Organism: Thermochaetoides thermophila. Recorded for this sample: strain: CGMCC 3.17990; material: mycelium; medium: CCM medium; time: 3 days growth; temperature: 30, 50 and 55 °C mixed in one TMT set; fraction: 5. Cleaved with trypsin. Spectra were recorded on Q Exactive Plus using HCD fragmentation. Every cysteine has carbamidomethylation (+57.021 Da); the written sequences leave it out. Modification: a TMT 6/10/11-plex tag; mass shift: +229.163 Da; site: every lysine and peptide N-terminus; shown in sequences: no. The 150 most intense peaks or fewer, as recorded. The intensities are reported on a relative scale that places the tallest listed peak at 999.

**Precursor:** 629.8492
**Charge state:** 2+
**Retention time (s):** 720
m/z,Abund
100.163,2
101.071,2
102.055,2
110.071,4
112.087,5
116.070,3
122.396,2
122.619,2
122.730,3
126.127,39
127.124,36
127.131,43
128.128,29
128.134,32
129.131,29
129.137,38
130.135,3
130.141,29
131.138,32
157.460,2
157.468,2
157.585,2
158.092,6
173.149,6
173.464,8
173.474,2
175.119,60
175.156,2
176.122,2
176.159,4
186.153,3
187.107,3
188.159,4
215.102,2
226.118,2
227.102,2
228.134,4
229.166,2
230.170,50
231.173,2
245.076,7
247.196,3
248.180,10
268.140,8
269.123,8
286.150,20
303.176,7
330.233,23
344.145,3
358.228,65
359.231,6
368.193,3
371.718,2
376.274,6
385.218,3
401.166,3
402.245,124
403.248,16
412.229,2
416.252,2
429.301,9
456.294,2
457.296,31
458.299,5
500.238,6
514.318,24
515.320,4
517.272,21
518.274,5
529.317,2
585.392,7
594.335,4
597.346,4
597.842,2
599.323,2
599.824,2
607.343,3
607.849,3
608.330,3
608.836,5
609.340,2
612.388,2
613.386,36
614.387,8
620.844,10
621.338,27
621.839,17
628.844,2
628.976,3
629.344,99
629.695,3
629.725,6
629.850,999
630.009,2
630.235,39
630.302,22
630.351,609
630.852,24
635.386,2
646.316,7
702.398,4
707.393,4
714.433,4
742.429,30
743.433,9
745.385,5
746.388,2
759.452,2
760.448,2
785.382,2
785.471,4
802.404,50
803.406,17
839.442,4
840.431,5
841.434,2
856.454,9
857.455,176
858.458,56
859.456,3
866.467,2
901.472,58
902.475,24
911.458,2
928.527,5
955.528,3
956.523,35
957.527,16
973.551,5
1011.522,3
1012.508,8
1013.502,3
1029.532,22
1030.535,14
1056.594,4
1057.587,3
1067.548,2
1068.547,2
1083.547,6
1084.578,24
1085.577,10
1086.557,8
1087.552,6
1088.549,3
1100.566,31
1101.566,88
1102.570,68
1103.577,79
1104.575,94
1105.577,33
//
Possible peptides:
#1 QVGVEDVQR (high, 99%)
Monoisotopic mass: 1257.6880 Da
Mass error: -3.3 ppm
Bonds covered: 8 of 8
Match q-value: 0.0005
From protein: RuvB-like helicase (CTHT_0006170, G0RYC2)
Protein's organism: Chaetomium thermophilum
Neutral mass: 1257.684 Da
Fragment ions: 175.119 y1, 303.176 y2, 402.245 y3, 517.272 y4, 646.316 y5, 745.385 y6, 802.404 y7, 901.472 y8, 358.228 b1, 457.296 b2, 514.318 b3, 613.386 b4, 742.429 b5, 857.455 b6, 956.523 b7, 1084.578 b8, 158.092 y1-17, 286.150 y2-17, 385.218 y3-17, 785.382 y7-17, 839.442 b6-18, 840.431 b6-17, 1067.548 b8-17, 330.233 a1, 429.301 a2, 585.392 a4, 714.433 a5, 928.527 a7, 1056.594 a8, 620.844 parent-18(2+), 621.338 parent-17(2+), 629.850 parent(2+), 187.107 internal DV-28, 215.102 internal DV, 228.134 internal VQ, 245.076 internal ED, 344.145 internal VED, 401.166 internal GVED, 101.071 imm Q, 102.055 imm E, 112.087 imm R-17, 230.170 tag ion, 126.127 reporter ion, 127.124 reporter ion, 127.131 reporter ion, 128.128 reporter ion, 128.134 reporter ion, 129.131 reporter ion, 129.137 reporter ion, 130.135 reporter ion, 130.141 reporter ion, 131.138 reporter ion, 176.122 y1 13C, 231.173 tag ion 13C, 359.231 b1 13C, 403.248 y3 13C, 458.299 b2 13C, 515.320 b3 13C, 518.274 y4 13C, 614.387 b4 13C, 621.839 parent-17(2+) 13C, 743.433 b5 13C, 746.388 y6 13C, 803.406 y7 13C, 841.434 b6-17 13C, 858.458 b6 13C, 859.456 b6 13C2, 902.475 y8 13C, 957.527 b7 13C, 1068.547 b8-17 13C, 1085.577 b8 13C